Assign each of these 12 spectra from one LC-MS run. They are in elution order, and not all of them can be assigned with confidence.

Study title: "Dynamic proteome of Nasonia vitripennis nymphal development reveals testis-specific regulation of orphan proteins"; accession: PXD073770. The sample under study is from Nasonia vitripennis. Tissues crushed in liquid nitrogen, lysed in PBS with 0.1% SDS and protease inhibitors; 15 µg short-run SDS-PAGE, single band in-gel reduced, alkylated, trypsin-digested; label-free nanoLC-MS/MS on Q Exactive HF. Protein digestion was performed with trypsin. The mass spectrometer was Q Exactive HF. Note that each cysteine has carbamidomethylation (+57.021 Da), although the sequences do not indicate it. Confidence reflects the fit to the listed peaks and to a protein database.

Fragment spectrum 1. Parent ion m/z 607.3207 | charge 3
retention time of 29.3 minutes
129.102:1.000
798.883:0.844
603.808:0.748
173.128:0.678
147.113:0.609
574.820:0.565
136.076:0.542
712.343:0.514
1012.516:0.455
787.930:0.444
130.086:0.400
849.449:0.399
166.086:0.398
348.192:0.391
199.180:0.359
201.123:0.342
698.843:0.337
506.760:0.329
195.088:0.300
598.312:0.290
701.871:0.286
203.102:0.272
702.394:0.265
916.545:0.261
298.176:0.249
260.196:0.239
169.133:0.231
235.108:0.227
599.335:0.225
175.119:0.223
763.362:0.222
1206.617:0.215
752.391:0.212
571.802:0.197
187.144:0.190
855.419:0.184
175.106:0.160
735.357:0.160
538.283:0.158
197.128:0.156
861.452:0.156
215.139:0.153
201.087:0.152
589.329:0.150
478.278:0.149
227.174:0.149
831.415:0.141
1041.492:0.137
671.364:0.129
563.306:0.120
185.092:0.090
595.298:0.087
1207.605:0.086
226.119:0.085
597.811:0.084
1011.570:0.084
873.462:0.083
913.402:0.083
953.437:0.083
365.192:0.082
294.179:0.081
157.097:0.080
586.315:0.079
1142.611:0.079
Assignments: 129.10 [y1-H2O], 130.09 [y1-NH3], 147.11 [y1], 166.09 [y3-NH3++], 175.11 [a2], 185.09 [b2-H2O], 203.10 [b2], 294.18 [int(PVP)], 298.18 [b3-H2O], 348.19 [y3], 563.31 [b11-H2O++], 595.30 [y11-NH3++], 603.81 [y11++], 701.87 [y13++], 752.39 [y14++], 1142.61 [y11-CH4SO], 1206.62 [y11]
Putative peptide: TTITPVPM(ox)KGTTLNSNK via the M+1 peak (80%)
Neutral mass: 1818.940 Da (M+1 peak)

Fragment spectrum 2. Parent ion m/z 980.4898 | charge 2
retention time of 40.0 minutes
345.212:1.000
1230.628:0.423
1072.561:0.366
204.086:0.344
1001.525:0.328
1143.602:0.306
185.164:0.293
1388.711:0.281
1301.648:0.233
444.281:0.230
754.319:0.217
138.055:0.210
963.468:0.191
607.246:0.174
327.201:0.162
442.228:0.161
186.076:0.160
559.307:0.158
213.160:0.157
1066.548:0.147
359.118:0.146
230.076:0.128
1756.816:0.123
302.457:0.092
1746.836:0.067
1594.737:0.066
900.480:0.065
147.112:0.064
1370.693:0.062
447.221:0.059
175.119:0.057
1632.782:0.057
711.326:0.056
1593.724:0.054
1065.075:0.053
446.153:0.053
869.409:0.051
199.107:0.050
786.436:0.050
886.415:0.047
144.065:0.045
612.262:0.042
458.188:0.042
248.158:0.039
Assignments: 147.11 [y1], 185.16 [a2], 199.11 [int(PT)], 213.16 [b2], 230.08 [int(ND)], 248.16 [y2], 327.20 [b3], 345.21 [y3], 359.12 [int(NDE)], 442.23 [b4], 444.28 [y4], 446.15 [int(NDES)], 458.19 [int(VNDE)], 559.31 [y5], 711.33 [b7-H2O], 786.44 [y7], 869.41 [b9-H2O], 900.48 [y8], 1001.53 [y9], 1072.56 [y10], 1143.60 [y11], 1230.63 [y12], 1301.65 [y13], 1370.69 [y14-H2O], 1388.71 [y14], 1632.78 [y16], 1746.84 [y17]
Putative peptide: IVNDESASAATNQVDVPTK via the M+1 peak (99%)
Modifications: none
Elemental formula: C81H135N23O33
Neutral mass: 1958.965 Da (M+1 peak)

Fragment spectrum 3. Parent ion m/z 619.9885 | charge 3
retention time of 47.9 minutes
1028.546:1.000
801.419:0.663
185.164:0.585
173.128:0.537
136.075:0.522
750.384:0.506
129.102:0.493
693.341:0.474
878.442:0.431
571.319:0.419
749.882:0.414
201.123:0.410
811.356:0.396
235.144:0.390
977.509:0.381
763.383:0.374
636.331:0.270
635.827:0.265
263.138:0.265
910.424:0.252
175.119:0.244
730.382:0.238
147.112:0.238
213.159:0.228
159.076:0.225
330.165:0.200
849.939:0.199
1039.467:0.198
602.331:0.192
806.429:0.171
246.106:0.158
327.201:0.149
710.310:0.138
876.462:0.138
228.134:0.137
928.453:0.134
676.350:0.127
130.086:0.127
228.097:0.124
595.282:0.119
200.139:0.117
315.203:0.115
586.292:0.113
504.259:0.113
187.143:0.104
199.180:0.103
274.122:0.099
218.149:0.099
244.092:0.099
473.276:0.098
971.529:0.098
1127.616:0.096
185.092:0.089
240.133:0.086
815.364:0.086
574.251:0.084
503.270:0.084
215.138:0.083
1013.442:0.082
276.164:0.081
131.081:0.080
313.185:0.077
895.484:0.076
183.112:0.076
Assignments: 131.08 [a2], 159.08 [b2], 175.12 [y1], 228.10 [b3-H2O], 246.11 [b3], 571.32 [y5], 586.29 [y10++], 635.83 [y11++], 636.33 [y11++ 13C], 693.34 [y12++], 749.88 [y13++], 750.38 [y13++ 13C], 806.43 [y14++], 849.94 [y15++], 878.44 [y16++]
Putative peptide: TGSLLDVNQSRDPEGLR via the M+1 peak (99%)
Modifications: none
Elemental formula: C76H129N25O29
Neutral mass: 1856.944 Da (M+1 peak)

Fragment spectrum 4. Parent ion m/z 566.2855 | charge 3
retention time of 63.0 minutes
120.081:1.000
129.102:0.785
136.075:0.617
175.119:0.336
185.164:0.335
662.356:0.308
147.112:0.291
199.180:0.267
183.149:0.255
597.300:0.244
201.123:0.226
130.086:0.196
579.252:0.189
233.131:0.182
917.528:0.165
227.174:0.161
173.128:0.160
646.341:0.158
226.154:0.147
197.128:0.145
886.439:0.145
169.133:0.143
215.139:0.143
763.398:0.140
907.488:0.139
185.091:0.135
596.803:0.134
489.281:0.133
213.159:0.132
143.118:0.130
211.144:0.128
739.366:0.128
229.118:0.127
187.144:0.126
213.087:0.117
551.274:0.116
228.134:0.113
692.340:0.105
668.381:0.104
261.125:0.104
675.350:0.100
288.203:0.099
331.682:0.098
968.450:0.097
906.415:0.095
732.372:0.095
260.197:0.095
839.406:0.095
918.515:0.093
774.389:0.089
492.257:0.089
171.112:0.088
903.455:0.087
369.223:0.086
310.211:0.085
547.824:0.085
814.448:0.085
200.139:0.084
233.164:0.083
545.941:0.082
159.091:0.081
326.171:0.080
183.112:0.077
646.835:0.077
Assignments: 120.08 [imm(F)], 129.10 [y1-H2O], 130.09 [y1-NH3], 147.11 [y1], 197.13 [b2-CH4SO], 233.13 [a2], 261.13 [b2], 326.17 [b3-CH4SO], 579.25 [y6], 597.30 [y11++], 692.34 [y7], 839.41 [y8], 968.45 [y9]
Putative peptide: M(ox)LELPKEFLACSGGK via the M+1 peak (99%)
Modifications: oxidation on M1
Elemental formula: C74H122N18O23S2
Neutral mass: 1695.835 Da (M+1 peak)

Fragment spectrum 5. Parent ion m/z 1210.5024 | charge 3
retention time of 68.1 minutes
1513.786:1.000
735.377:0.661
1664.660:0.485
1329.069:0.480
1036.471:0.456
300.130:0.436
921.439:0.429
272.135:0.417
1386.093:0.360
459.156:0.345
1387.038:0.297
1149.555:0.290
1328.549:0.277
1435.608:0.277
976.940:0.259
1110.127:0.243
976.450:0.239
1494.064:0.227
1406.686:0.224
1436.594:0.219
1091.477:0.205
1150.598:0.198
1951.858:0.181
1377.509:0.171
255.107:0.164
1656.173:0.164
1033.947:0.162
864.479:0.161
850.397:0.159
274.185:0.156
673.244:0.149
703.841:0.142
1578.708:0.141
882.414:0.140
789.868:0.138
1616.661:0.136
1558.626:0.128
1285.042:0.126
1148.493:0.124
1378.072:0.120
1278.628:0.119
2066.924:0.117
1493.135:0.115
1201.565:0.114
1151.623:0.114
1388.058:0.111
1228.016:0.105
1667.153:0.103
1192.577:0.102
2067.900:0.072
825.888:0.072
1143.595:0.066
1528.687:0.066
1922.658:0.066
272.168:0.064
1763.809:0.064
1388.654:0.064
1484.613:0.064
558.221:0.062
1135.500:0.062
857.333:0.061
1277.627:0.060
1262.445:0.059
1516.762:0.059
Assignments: 272.14 [a4], 274.19 [y2], 300.13 [b4], 558.22 [int(PDMDV)], 673.24 [int(PDMDVD)], 703.84 [y12++], 735.38 [y6], 789.87 [y14++], 850.40 [y7], 857.33 [b9], 882.41 [y16++], 921.44 [y8], 976.45 [y18++], 1033.95 [y19++], 1036.47 [y9], 1091.48 [y20++], 1149.56 [y10], 1228.02 [y22++], 1277.63 [y11], 1278.63 [y11 13C], 1285.04 [y23++], 1328.55 [y24++], 1386.09 [y25++], 1388.65 [y12-H2O], 1406.69 [y12], 1435.61 [y26++], 1484.61 [y27-NH3++], 1493.14 [y27++], 1558.63 [y28++], 1578.71 [y14], 1656.17 [y30-NH3++], 1664.66 [y30++], 1763.81 [y16], 1951.86 [y18], 2066.92 [y19]
Putative peptide: GGNAPDMDVDSNCIDDGMNAGDEKIDADGFQEVR via the M+2 peak (99%)
Modifications: only the fixed ones
Elemental formula: C144H223N43O61S3
Neutral mass: 3628.485 Da (M+2 peak)

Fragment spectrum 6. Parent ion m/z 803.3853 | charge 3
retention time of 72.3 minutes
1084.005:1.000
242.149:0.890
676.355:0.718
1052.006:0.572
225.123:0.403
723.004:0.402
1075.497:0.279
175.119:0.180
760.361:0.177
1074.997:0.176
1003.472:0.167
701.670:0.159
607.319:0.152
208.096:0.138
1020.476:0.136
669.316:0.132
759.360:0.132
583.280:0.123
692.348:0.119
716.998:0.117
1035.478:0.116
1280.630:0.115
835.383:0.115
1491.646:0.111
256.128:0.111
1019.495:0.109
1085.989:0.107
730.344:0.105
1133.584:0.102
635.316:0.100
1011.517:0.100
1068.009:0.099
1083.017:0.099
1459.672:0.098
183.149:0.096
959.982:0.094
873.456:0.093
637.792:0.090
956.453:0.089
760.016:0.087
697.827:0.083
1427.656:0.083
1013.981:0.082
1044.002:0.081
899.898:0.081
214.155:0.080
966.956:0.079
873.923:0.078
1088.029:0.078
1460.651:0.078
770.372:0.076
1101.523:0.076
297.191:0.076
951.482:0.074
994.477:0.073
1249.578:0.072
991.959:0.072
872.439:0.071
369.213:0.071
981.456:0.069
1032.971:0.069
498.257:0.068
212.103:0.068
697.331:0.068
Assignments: -
Putative peptide: unidentified
Neutral mass: 2407.134 Da

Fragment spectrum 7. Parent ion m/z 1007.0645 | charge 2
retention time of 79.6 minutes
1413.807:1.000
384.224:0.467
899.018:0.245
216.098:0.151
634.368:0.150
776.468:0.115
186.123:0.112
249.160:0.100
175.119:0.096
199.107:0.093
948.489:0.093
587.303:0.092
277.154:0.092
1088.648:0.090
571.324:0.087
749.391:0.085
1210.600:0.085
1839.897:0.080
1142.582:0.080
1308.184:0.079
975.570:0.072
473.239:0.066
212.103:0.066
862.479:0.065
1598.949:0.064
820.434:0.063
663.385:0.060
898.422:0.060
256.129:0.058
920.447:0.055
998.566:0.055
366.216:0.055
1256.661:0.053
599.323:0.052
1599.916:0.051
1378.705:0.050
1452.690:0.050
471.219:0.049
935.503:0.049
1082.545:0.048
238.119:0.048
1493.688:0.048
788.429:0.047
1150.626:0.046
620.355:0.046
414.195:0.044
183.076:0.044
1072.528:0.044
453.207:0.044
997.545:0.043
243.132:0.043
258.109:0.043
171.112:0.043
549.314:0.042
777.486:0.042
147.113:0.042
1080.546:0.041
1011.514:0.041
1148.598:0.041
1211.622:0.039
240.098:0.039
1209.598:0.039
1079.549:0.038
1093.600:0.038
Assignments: 171.11 [int(PT-CO)], 175.12 [y1], 186.12 [int(GK)], 199.11 [int(PT)], 212.10 [int(NP)], 216.10 [b2], 238.12 [int(PTG-H2O)], 256.13 [int(PTG)], 384.22 [int(PTGK)], 414.20 [b4], 453.21 [b5-H2O], 471.22 [b5], 571.32 [a6], 599.32 [b6], 634.37 [y5], 749.39 [y6], 862.48 [y7], 899.02 [y16++], 975.57 [y8], 997.55 [precursor-H2O++], 1088.65 [y9], 1413.81 [y12]
Putative peptide: TNPTGKPEVLLLDFQLAR via the M+1 peak (99%)
Modifications: none
Elemental formula: C91H150N24O27
Neutral mass: 2012.114 Da (M+1 peak)

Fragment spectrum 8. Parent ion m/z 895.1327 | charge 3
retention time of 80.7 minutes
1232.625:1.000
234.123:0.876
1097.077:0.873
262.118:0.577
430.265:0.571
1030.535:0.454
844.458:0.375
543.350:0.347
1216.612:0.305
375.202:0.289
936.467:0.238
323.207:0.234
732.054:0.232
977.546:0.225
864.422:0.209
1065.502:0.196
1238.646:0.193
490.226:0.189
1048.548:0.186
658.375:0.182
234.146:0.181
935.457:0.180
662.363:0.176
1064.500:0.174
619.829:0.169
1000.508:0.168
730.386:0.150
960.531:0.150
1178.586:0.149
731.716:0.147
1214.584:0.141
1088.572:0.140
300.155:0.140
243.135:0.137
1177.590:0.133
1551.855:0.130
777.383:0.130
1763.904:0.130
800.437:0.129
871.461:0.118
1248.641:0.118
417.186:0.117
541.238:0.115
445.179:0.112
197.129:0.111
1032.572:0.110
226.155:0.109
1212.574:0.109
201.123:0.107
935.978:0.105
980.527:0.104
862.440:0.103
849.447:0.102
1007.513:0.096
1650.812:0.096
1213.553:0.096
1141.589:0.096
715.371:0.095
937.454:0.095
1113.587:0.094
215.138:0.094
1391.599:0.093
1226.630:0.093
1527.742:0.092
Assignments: 197.13 [int(PV)], 226.16 [int(PK)], 234.12 [a2], 234.15 [y2], 262.12 [b2], 323.21 [int(PPK)], 375.20 [b3], 430.27 [y4], 490.23 [b4], 543.35 [y5], 658.38 [y6], 844.46 [y7], 935.98 [y15++], 1030.54 [y8], 1048.55 [y17++], 1088.57 [y18-NH3++], 1097.08 [y18++], 1216.61 [y9]
Putative peptide: NFLDPPKPVESNKWWWDLPVSK via the M+1 peak (99%)
Modifications: none
Elemental formula: C129H184N30O33
Neutral mass: 2682.376 Da (M+1 peak)

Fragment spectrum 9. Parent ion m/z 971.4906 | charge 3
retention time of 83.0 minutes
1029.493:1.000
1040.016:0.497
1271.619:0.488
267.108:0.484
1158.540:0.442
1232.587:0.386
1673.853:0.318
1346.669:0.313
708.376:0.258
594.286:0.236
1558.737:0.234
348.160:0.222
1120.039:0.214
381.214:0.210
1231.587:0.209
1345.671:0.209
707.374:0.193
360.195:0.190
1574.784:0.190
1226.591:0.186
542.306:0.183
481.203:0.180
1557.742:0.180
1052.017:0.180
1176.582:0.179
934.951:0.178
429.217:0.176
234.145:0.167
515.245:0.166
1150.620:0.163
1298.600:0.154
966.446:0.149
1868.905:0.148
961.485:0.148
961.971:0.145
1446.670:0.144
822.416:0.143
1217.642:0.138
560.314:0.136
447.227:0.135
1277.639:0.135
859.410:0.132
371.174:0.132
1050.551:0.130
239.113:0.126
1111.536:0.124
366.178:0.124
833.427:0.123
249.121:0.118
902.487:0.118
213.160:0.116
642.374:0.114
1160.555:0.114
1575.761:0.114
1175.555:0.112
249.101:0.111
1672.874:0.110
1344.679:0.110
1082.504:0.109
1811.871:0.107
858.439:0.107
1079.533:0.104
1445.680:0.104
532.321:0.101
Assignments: 213.16 [b2], 348.16 [int(M(ox)SL)], 360.20 [b3], 371.17 [int(LCP)], 429.22 [b4-H2O], 447.23 [b4], 515.25 [y8++], 542.31 [b5-H2O], 560.31 [b5], 833.43 [b7], 934.95 [y16++], 1029.49 [y8], 1040.02 [y18++], 1111.54 [y19-NH3++], 1120.04 [y19++], 1158.54 [y9], 1176.58 [y20++], 1271.62 [y10], 1811.87 [y15], 1868.91 [y16]
Putative peptide: IVM(ox)SLLCPIGPESNILEPNEMFVHR via the M+1 peak (90%)
Modifications: oxidation on M3
Elemental formula: C128H207N33O38S3
Neutral mass: 2911.450 Da (M+1 peak)

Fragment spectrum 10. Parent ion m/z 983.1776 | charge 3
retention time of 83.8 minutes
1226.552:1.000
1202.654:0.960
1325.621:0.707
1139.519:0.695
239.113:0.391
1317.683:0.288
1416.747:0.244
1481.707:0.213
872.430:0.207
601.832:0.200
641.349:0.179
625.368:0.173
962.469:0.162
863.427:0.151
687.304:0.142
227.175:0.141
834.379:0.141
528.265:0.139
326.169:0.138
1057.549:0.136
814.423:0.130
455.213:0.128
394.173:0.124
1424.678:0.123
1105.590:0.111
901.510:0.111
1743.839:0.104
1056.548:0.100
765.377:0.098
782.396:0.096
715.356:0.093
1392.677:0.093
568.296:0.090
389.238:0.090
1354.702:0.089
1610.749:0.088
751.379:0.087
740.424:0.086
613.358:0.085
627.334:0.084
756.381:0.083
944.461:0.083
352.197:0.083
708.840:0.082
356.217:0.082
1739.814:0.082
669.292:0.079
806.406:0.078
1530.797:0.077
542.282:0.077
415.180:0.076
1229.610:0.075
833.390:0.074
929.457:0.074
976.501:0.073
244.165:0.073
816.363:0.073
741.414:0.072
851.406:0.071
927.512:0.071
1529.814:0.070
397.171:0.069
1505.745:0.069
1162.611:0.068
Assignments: 239.11 [b2], 326.17 [int(PLD)], 352.20 [b3], 389.24 [y3], 455.21 [int(PLDE)], 568.30 [int(PLDEI)], 601.83 [y10++], 625.37 [y5], 669.29 [b6-H2O], 687.30 [b6], 708.84 [b12++], 715.36 [int(PGFYIH)], 756.38 [b13-H2O++], 765.38 [b13++], 806.41 [b14-NH3++], 816.36 [b7-H2O], 834.38 [b7], 863.43 [b15-H2O++], 872.43 [b15++], 901.51 [y7], 944.46 [b8-H2O], 962.47 [b8], 976.50 [precursor-H2O+++], 1105.59 [y9], 1202.65 [y10], 1229.61 [b21++], 1317.68 [y11], 1416.75 [y12], 1529.81 [y13], 1743.84 [b15]
Putative peptide: HTIYGDFKPLDEIVDPGFYIHVLEK via the M+2 peak (99%)
Modifications: none
Elemental formula: C140H205N31O39
Neutral mass: 2946.511 Da (M+2 peak)

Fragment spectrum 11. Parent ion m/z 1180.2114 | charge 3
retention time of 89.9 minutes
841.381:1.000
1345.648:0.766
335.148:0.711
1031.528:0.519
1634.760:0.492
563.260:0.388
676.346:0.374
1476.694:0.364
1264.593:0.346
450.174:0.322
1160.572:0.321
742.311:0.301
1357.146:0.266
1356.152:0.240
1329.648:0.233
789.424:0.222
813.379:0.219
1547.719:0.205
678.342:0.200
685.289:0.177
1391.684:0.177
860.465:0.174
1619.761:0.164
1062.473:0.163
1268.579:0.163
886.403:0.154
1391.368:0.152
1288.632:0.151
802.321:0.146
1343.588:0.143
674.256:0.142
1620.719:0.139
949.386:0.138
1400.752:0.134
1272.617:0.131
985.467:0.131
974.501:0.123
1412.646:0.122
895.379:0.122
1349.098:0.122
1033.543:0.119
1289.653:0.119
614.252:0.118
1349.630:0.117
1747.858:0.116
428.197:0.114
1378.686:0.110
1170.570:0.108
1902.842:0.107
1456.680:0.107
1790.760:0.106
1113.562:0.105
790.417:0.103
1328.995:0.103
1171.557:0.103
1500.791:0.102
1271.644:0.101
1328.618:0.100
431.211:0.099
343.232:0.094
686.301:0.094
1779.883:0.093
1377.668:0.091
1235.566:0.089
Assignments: 335.15 [y2], 428.20 [int(PCGI)], 450.17 [y3], 563.26 [y4], 614.25 [b5], 676.35 [y5], 685.29 [b6], 742.31 [b7], 789.42 [y6], 841.38 [b8], 860.47 [y7], 895.38 [b16++], 974.50 [y8], 1031.53 [y9], 1160.57 [y10], 1268.58 [b12], 1288.63 [y11], 1328.62 [y12-NH3], 1345.65 [y12], 1476.69 [y13], 1547.72 [y14], 1634.76 [y15], 1747.86 [y16], 1902.84 [b17]
Putative peptide: AEHEFAGVPCGIMDQFISAMGQEGNALLLDCR via the M+2 peak (98%)
Modifications: only the fixed ones
Elemental formula: C150H234N42O49S4
Neutral mass: 3537.612 Da (M+2 peak)

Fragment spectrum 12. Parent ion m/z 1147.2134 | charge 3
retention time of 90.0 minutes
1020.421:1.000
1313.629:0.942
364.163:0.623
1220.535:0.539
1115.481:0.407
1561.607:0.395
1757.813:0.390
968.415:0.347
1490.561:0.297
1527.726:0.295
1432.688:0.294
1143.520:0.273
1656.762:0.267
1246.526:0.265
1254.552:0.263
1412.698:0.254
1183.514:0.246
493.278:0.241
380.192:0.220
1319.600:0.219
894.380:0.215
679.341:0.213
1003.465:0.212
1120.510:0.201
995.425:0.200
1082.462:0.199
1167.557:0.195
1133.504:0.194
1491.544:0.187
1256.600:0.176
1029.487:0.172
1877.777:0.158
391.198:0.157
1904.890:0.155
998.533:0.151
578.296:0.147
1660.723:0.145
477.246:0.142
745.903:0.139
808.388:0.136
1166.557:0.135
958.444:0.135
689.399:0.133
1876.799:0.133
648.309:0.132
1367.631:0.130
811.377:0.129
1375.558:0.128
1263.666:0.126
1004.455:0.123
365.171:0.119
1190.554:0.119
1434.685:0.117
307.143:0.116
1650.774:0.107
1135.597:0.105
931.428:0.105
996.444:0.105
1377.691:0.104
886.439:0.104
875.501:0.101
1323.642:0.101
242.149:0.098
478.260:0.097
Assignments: 307.14 [y2], 364.16 [y3], 380.19 [b3], 477.25 [y4], 493.28 [b4], 578.30 [y5], 679.34 [y6], 689.40 [b6], 745.90 [b14++], 808.39 [y7], 875.50 [b8], 968.42 [y8], 1115.48 [y9], 1135.60 [b10], 1246.53 [y10], 1263.67 [b12], 1375.56 [y11], 1561.61 [y13], 1660.72 [y14], 1876.80 [y16]
Putative peptide: ELHIPVSVLM(ox)GANLASEVADEMFCETTIGCK via the M+2 peak (98%)
Modifications: oxidation on M10
Elemental formula: C146H237N37O50S4
Neutral mass: 3438.618 Da (M+2 peak)